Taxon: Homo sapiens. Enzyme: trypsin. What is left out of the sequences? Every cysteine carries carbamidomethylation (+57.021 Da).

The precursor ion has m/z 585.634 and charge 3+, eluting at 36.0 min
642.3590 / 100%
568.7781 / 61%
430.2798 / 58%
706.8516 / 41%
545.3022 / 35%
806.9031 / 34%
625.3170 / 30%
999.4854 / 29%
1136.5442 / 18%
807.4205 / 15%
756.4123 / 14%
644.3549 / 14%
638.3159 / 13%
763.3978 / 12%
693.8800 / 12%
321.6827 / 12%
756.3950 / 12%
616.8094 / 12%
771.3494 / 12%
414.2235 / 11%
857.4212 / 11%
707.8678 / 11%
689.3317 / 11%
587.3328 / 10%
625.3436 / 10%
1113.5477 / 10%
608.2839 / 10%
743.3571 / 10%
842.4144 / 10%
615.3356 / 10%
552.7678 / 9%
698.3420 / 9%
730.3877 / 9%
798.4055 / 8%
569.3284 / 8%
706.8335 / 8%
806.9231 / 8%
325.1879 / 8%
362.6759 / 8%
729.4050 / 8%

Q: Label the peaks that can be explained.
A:
y4 430.2798
y5 +D 545.3022
y6 +P 642.3590
y6++ 321.6827
y7 +N 756.3950
y10 +HDQ 1136.5442
y10++ 568.7781
y11++ +L 625.3170
y12++ +Y 706.8516
y13++ +I 763.3978
y14++ +S 806.9031
y15++ +A 842.4144
b7 756.4123
b9 +DQ 999.4854
b10 +N 1113.5477
y11-NH3++ 616.8094
y12-NH3++ 698.3420
y14-NH3++ 798.4055
b4-H2O 325.1879

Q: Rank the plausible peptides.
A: AASIYLHDQNPDAALR
Est. probability: 99%

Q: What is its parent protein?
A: Coatomer subunit epsilon (COPE, O14579), residues 123 to 138.